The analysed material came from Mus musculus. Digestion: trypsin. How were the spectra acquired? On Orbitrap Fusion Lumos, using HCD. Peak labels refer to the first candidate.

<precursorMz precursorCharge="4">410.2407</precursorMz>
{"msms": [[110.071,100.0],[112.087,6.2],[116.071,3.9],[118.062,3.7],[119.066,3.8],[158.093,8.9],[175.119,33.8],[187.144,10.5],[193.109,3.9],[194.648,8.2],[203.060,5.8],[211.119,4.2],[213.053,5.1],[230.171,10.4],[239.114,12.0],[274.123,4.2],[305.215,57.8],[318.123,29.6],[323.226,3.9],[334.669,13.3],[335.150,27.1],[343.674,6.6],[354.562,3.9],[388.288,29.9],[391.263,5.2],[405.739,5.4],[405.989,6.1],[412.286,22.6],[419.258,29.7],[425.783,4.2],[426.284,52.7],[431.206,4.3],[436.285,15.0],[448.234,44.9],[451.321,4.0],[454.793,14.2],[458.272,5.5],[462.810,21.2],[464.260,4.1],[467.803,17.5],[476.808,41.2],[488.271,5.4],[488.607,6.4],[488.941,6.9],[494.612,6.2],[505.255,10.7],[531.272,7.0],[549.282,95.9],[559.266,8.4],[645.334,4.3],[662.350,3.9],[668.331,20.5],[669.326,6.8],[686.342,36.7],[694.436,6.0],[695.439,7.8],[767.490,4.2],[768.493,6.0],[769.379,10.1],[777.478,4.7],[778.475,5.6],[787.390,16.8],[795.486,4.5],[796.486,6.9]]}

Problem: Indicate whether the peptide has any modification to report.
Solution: Yes - a TMTpro tag on the N-terminus, a TMTpro tag on K2 and carbamidomethylation on C7.

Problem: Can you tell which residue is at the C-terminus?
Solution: Arginine (R).

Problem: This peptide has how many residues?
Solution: The peptide has 8 residues.

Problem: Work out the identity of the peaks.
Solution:
ion	m/z
y1	175.12
y2	335.15
y3	448.23
y4	549.28
y5	686.34
y5^2+	343.67
y6	787.39
b1	419.26
b2^2+	426.28
b3^2+	476.81
y1-17	158.09
y2-17	318.12
y3-17	431.21
y4-18	531.27
y5-18	668.33
y5-18^2+	334.67
y6-18	769.38
b3-18^2+	467.80
a1	391.26
precursor-18^4+	405.74
internal TH-28	211.12
internal TH	239.11
internal LC[Carbamidomethyl]	274.12
immonium H	110.07
immonium R-17	112.09
intact tag	305.22
precursor-18^4+ isotope	405.99

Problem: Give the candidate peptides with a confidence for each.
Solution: [TMTpro]-NK[TMTpro]THTLC[Carbamidomethyl]R
Conf.: 99%

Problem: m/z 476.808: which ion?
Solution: Ion: b3^2+. m/z: 476.808. Corresponds to the first 3 residues (NKT), charge 2+.

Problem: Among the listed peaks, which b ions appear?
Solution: b1, b2 and b3.

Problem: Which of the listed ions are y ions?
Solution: y1, y2, y3, y4, y5 and y6.